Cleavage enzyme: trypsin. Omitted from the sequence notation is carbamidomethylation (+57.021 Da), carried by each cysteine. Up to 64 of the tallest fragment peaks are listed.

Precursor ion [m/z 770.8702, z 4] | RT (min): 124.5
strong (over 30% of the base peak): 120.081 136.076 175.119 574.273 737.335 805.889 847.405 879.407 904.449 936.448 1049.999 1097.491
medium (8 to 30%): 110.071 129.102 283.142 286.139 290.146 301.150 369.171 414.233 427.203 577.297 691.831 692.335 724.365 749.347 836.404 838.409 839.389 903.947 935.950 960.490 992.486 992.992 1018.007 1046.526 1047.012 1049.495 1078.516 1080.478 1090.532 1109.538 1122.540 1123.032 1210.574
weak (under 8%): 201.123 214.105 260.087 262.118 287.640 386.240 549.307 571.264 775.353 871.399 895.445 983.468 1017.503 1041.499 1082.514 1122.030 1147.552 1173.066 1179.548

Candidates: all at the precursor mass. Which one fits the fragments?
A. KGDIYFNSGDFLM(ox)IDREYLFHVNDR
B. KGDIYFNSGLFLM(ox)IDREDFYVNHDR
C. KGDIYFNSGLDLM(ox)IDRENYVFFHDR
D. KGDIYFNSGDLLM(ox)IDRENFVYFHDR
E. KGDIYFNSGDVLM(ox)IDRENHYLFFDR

D, sequence KGDIYFNSGDLLM(ox)IDRENFVYFHDR. Matched b and y ions stand at 13 for A, 13 for B, 24 for C, 28 for D and 12 for E.

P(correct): 99%
Peak labels:
m/z 120.081: imm F
m/z 737.335: y5
m/z 1097.491: b10
m/z 175.119: y1
m/z 136.076: imm Y
m/z 847.405: y13-CH4SO 2+
m/z 879.407: y13 2+
m/z 574.273: y4
m/z 1049.999: y16 2+
m/z 805.889: y12 2+
m/z 904.449: y14-CH4SO 2+ isotope
m/z 936.448: y14 2+ isotope
m/z 577.297: b5
m/z 724.365: b6
m/z 427.203: y3
m/z 935.950: y14 2+
m/z 903.947: y14-CH4SO 2+
m/z 1210.574: b11
m/z 836.404: y6
m/z 992.992: b17 2+ isotope
m/z 414.233: b4
m/z 1049.495: b18 2+
m/z 1123.032: b19 2+
m/z 749.347: y11 2+
m/z 838.409: b7
m/z 692.335: y10 2+ isotope
m/z 691.831: y10 2+
m/z 283.142: b3-H2O
m/z 369.171: y5 2+
m/z 1018.007: y16-CH4SO 2+
m/z 301.150: b3
m/z 992.486: b17 2+
m/z 110.071: imm H
m/z 1078.516: y17 2+
m/z 1122.540: y18 2+ isotope
m/z 290.146: y2
m/z 286.139: internal GDI
m/z 260.087: internal SGD
m/z 262.118: internal FN
m/z 983.468: y7
m/z 287.640: y4 2+
m/z 386.240: a4
m/z 214.105: y3 2+
m/z 1041.499: y16-NH3 2+
m/z 549.307: a5
m/z 1122.030: y18 2+